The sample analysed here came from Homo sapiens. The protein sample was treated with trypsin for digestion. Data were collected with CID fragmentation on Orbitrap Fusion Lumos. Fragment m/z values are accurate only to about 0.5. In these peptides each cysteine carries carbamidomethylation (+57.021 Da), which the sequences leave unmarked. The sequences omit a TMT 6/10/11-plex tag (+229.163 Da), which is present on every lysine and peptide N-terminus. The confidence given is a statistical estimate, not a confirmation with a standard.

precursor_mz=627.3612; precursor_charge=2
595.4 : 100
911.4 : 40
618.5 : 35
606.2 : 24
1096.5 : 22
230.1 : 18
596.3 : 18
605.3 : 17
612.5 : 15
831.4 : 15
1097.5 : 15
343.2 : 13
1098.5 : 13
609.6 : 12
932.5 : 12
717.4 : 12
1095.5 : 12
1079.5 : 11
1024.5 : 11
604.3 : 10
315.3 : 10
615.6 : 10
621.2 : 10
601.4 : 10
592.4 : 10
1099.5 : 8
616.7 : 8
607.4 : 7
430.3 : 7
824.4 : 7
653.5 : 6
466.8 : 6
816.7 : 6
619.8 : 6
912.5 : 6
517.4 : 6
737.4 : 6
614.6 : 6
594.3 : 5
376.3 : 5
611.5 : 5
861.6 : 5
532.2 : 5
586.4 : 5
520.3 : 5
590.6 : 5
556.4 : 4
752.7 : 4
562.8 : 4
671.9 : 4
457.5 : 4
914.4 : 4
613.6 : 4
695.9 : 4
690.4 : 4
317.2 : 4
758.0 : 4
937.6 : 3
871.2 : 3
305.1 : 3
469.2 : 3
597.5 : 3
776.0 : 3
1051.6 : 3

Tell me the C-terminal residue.
It is arginine (R).

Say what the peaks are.
737.4 y6, 824.4 y7 +S, 911.4 y8 +S, 343.2 b1 +I, 430.3 b2 +S, 517.4 b3 +S, 604.3 b4 +S, 717.4 b5 +L, 831.4 b6 +N, 932.5 b7 +T, 1079.5 b8 +F, 305.1 y2-NH3, 520.3 y4-NH3, 586.4 b4-H2O, 914.4 b7-H2O, 315.3 a1, 1051.6 a8, 618.5 precursor-H2O 2+, 912.5 y8 isotope

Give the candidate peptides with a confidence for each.
ISSSLNTFR [99%]

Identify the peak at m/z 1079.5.
The annotation at m/z 1079.5 is b8, which stands for the first 8 residues (ISSSLNTF), charge 1+.